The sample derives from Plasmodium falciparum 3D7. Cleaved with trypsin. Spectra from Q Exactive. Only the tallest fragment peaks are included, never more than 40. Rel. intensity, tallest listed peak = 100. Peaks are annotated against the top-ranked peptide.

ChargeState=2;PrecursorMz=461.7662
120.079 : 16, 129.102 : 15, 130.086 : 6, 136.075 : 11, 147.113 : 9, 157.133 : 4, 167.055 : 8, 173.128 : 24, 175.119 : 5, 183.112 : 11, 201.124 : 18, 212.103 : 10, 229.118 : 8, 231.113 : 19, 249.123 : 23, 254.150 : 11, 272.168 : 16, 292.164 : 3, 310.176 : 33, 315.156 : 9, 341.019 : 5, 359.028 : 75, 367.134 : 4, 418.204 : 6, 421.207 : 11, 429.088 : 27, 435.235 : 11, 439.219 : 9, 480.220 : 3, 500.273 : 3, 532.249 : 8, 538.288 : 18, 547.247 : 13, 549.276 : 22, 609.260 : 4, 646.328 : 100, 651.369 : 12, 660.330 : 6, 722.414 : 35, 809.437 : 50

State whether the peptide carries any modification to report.
None to report.

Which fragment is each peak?
y1-18	129.10
y1-17	130.09
immonium Y	136.08
y1	147.11
a2	173.13
b2-18	183.11
b2	201.12
b3-18	254.15
y2-18	292.16
y2	310.18
y3-18	421.21
y3	439.22
y4	538.29
y5	651.37
y6	722.41
y7	809.44

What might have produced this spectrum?
ISAIVEYK
Certainty: confident, 99%

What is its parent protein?
Multidrug resistance-associated protein 1 (PF3D7_0112200, Q9U0N4), residues 1513 to 1520.

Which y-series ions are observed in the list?
y1, y2, y3, y4, y5, y6 and y7.